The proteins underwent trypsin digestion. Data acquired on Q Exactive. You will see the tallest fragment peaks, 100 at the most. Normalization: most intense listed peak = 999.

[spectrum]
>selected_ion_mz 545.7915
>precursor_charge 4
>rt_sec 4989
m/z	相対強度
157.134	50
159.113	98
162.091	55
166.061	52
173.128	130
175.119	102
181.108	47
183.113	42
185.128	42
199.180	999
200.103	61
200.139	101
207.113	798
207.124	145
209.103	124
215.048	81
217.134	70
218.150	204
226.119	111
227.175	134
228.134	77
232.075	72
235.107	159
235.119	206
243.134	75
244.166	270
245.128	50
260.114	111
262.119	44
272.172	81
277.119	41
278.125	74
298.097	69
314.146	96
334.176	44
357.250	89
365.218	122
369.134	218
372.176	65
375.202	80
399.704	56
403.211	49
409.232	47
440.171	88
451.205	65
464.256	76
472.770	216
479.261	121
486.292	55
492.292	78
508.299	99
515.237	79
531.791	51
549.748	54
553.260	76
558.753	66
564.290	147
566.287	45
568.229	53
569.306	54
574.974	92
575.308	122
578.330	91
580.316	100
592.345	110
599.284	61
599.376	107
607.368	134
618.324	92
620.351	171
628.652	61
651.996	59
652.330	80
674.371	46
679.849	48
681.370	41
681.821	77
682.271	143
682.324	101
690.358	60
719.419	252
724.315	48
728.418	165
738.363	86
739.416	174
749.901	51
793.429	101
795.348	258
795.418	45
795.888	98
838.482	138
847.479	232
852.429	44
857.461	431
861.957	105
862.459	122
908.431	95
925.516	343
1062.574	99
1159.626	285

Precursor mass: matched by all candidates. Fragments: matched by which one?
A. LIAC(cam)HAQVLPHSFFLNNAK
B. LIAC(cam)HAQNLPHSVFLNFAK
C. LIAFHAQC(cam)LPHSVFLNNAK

Best fit: B
Count of matched b and y ions: 6 for A, 17 for B and 4 for C.

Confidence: high
Assignments: 218.150: y2, 365.218: y3, 183.113: y3^2, 479.261: y4, 592.345: y5, 739.416: y6, 838.482: y7, 925.516: y8, 1062.574: y9, 531.791: y9^2, 1159.626: y10, 580.316: y10^2, 793.429: y14^2, 861.957: y15^2, 574.974: y15^3, 651.996: y17^3, 227.175: b2, 200.139: y2-H2O, 199.180: a2, 314.146: internal AQN, 334.176: internal SVF, 369.134: internal AC(cam)H, 375.202: internal FLN, 440.171: internal AC(cam)HA, 451.205: internal HAQN, 681.370: internal PHSVFL, 575.308: y15^3 13C, 652.330: y17^3 13C, 862.459: y15^2 13C